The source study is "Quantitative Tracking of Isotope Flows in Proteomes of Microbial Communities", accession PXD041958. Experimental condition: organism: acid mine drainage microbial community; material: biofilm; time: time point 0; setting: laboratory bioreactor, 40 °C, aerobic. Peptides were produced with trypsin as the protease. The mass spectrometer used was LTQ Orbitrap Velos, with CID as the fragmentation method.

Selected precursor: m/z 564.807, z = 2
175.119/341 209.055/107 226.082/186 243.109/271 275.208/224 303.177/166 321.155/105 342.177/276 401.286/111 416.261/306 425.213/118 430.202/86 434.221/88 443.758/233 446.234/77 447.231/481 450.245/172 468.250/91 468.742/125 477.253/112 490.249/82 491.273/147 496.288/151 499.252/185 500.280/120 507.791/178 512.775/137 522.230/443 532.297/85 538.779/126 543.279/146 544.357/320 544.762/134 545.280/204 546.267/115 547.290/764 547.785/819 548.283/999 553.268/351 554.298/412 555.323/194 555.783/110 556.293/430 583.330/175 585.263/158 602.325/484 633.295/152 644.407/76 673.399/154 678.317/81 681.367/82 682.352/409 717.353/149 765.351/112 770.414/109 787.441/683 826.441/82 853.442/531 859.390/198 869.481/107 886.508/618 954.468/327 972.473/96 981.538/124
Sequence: NQVNEKLQR
How sure: very strong
Not ruled out: none found
Chemical formula: C46H81N17O16; Monoisotopic mass: 1127.6047 Da; Matched intensity: 30%; Backbone bonds with an ion: 8 of 8; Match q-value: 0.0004; Observed mass: 1127.599 Da; Order not shown by the fragments: none
Labelled peaks: y1+ (175.12) | y2+ (303.18) | y3+ (416.26) | y4+ (544.36) | y5+ (673.40) | y6+ (787.44) | y7+ (886.51) | y7++ (443.76) | y8++ (507.79) | b2+ (243.11) | b3+ (342.18) | b5+ (585.26) | b7+ (826.44) | y6-NH3+ (770.41) | y7-NH3+ (869.48) | b2-NH3+ (226.08) | p-NH3++ (556.29)